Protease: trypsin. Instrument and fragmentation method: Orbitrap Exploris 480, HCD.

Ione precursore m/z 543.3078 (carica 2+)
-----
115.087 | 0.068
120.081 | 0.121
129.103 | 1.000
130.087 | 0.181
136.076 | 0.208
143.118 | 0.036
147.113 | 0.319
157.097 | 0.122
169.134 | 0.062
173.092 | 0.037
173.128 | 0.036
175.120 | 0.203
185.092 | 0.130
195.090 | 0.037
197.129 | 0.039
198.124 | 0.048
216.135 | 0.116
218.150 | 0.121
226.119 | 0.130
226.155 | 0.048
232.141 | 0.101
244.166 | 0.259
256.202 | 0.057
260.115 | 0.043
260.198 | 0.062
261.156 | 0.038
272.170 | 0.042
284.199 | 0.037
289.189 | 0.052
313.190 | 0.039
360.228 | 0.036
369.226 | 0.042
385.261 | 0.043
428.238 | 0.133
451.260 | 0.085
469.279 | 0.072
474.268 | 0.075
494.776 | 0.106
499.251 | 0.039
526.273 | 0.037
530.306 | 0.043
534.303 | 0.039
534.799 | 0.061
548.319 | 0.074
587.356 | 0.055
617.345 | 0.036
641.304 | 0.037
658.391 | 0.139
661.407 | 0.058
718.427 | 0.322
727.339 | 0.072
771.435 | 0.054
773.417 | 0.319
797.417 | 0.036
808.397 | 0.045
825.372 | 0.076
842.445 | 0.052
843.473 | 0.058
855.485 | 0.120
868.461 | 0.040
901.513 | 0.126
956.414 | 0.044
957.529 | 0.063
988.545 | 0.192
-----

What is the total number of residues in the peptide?
Number of residues: 9.

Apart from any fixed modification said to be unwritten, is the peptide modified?
No modifications to list.

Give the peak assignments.
147.11: y1 +K; 244.17: y2 +P; 469.28: y4 +PQ; 843.47: y7 +FNL; 617.35: b5; 129.10: y1-18; 130.09: y1-17; 226.16: y2-18; 226.12: b2-17; 534.30: parent-18(2+); 534.80: parent-17(2+); 120.08: immonium F

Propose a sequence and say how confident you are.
{"KNFNLPQPK": "99%"}
Another precursor seems to contribute: AC(+57.02)HGIYPLR (2+, m/z 543.78): 175.12: y1; 548.32: y4; 661.41: y5; 718.43: y6; 855.49: y7